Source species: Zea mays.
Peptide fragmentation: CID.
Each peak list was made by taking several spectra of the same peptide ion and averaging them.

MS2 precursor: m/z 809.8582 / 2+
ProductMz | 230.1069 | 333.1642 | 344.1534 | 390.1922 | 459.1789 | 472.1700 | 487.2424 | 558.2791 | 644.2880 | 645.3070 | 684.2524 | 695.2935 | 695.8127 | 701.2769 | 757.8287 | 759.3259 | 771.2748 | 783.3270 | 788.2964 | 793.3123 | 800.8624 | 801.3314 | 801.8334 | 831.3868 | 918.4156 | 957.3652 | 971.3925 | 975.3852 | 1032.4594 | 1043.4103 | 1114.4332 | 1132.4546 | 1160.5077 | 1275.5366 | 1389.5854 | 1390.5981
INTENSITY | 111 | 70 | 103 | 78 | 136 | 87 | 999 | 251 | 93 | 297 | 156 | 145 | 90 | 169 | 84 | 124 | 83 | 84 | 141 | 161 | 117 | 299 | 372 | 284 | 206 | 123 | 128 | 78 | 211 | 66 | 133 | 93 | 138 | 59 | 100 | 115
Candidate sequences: {"TQNDQNSWSAPGGEK": "99%"}
Elemental formula: C66H99N21O27
Order not shown by the fragments: G13-K15
Ion assignments:
b2 230.1069
y3 333.1642
b3 344.1534
y4 390.1922
b4 459.1789
int NDQN 472.1700
y5 487.2424
y6 558.2791
y7 645.3070
b6-NH3 684.2524
y13 2+ 695.2935
b6 701.2769
y14 2+ 759.3259
b7-NH3 771.2748
b7 788.2964
precursor-NH3 2+ 801.3314
precursor-NH3 2+ iso1 801.8334
y8 831.3868
y9 918.4156
b8-NH3 957.3652
y10 1032.4594
b9-H2O 1043.4103
b10-H2O 1114.4332
b10 1132.4546
y11 1160.5077
y12 1275.5366
y13 1389.5854
y13 iso1 1390.5981